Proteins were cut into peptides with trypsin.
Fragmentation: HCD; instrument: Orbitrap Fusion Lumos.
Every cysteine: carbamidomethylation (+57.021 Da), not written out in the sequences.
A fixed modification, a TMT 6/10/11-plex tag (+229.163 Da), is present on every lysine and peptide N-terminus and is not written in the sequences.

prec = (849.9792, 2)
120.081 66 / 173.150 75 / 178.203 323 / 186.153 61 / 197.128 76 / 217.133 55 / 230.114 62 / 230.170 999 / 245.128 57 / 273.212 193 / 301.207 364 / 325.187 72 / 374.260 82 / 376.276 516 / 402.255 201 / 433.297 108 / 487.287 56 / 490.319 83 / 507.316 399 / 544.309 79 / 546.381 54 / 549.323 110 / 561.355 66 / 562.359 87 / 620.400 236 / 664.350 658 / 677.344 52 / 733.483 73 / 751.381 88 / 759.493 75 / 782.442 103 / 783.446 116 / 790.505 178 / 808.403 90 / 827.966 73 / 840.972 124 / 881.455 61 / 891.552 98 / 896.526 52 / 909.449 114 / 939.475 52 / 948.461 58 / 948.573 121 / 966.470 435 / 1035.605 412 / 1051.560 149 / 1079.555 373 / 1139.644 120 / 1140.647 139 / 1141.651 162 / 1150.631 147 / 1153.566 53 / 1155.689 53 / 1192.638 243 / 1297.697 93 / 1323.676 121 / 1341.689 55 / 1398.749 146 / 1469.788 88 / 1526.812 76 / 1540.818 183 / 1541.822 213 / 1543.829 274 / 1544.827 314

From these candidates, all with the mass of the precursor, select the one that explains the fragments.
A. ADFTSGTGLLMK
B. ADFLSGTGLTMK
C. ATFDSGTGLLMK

Option: C; peptide: ATFDSGTGLLMK.

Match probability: 99%
Peak annotations: [(376.28, "y1 +K"), (507.32, "y2 +M"), (620.40, "y3 +L"), (733.48, "y4 +L"), (790.51, "y5 +G"), (891.55, "y6 +T"), (948.57, "y7 +G"), (1035.61, "y8 +S"), (1150.63, "y9 +D"), (1297.70, "y10 +F"), (1398.75, "y11 +T"), (301.21, "b1 +A"), (402.26, "b2 +T"), (549.32, "b3 +F"), (664.35, "b4 +D"), (751.38, "b5 +S"), (808.40, "b6 +G"), (909.45, "b7 +T"), (966.47, "b8 +G"), (1079.56, "b9 +L"), (1192.64, "b10 +L"), (1323.68, "b11 +M"), (948.46, "b8-H2O"), (273.21, "a1"), (374.26, "a2"), (881.46, "a7"), (1051.56, "a9"), (840.97, "p-H2O++"), (120.08, "imm(F)"), (230.17, "cleaved tag")]